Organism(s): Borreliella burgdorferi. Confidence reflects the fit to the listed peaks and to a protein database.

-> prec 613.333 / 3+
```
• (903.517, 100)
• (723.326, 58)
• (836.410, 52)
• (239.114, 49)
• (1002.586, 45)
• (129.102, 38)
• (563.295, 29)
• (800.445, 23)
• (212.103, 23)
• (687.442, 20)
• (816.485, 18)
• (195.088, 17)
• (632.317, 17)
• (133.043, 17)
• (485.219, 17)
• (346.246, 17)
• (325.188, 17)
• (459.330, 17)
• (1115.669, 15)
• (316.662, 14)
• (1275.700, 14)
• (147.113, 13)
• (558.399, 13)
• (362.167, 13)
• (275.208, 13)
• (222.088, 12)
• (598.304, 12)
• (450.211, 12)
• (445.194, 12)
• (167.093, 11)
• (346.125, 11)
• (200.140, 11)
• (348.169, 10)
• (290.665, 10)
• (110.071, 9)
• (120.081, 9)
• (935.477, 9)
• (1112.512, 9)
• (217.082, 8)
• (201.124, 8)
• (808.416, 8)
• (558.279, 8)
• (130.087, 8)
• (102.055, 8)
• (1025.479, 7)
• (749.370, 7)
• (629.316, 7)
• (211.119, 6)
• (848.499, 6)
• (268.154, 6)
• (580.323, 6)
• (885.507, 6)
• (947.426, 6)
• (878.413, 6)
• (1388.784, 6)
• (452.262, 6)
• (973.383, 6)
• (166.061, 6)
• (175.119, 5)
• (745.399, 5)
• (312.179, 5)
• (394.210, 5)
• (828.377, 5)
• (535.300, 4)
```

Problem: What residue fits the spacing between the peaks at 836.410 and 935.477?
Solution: The separation is 99.067, consistent with valine (V) at residue mass 99.068.

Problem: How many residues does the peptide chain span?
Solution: Residue count: 16.

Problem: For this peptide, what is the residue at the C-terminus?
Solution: Lysine [K].

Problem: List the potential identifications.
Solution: {"THPNIC[+57.0215]IVSEEVLAKK": "99%"}

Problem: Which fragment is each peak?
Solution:
102.055,immonium E
110.071,immonium H
129.102,y1-18
130.087,y1-17
133.043,immonium C(cam)
147.113,y1
200.140,internal AK
211.119,a2
212.103,internal PN
217.082,internal SE
239.114,b2
275.208,y2
325.188,internal PNI
346.125,internal SEE
346.246,y3
362.167,b6^2
445.194,internal VSEE
450.211,b4
452.262,y8^2
459.330,y4
485.219,internal PNIC[+57.0215]
535.300,a5
558.399,y5
563.295,b5
598.304,internal PNIC[+57.0215]I
687.442,y6
723.326,b6
800.445,y14^2
808.416,a7
816.485,y7
836.410,b7
885.507,y8-18
903.517,y8
935.477,b8
1002.586,y9
1115.669,y10
1275.700,y11
1388.784,y12

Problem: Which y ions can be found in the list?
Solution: y1, y2, y3, y4, y5, y6, y7, y8, y9, y10, y11, y12 and y14.

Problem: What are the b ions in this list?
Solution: b2, b4, b5, b6, b7 and b8.

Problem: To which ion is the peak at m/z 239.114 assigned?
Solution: The m/z 239.114 peak is b2, meaning the first 2 residues (TH), charge 1+.

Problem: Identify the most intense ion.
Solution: The annotation at m/z 903.517 is y8, which stands for the last 8 residues (SEEVLAKK), charge 1+.